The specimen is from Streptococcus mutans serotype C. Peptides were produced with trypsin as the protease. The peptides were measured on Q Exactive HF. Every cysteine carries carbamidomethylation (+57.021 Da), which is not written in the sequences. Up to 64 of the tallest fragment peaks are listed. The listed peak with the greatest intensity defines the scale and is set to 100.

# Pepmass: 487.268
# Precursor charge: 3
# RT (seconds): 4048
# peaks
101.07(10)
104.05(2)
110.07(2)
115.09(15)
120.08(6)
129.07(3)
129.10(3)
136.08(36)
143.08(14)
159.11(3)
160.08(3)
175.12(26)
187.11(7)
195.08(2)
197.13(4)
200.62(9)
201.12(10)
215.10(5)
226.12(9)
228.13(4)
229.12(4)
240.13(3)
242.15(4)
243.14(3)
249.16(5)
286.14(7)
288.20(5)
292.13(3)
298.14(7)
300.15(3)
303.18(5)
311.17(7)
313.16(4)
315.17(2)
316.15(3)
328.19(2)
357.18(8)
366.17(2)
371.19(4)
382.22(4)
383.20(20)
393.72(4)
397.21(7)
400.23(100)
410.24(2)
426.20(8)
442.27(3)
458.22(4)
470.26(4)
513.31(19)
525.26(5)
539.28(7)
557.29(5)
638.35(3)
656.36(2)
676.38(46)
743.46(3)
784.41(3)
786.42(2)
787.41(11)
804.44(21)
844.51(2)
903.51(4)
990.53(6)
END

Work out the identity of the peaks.
175.12: y1 +R, 303.18: y2 +Q, 400.23: y3 +P, 200.62: y3 2+, 513.31: y4 +I, 676.38: y5 +Y, 804.44: y6 +Q, 903.51: y7 +V, 990.53: y8 +S, 143.08: b2 +AA, 242.15: b3 +V, 357.18: b4 +D, 470.26: b5 +L, 557.29: b6 +S, 656.36: b7 +V, 784.41: b8 +Q, 382.22: y3-H2O, 383.20: y3-NH3, 787.41: y6-NH3, 539.28: b6-H2O, 638.35: b7-H2O, 115.09: a2, 442.27: a5, 159.11: SV-CO internal, 187.11: SV internal, 201.12: LS internal, 215.10: VD internal, 226.12: PQ internal, 228.13: VQ internal, 229.12: DL internal, 292.13: QY internal, 298.14: DLS-H2O internal, 315.17: SVQ internal, 316.15: DLS internal, 328.19: VDL internal, 101.07: Imm-Q, 136.08: Imm-Y

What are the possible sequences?
AAVDLSVQYIPQR
Reliability: 99%

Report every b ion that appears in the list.
b2, b3, b4, b5, b6, b7 and b8.

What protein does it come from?
ATP-dependent Clp protease ATP-binding subunit (IGS65_003420, A0AAX1K4C1), residues 290 to 302.

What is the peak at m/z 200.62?
For m/z 200.62, the assignment is y3 2+: the last 3 residues (PQR), charge 2+.

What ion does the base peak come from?
m/z 400.23 is due to y3, that is, the last 3 residues (PQR), charge 1+.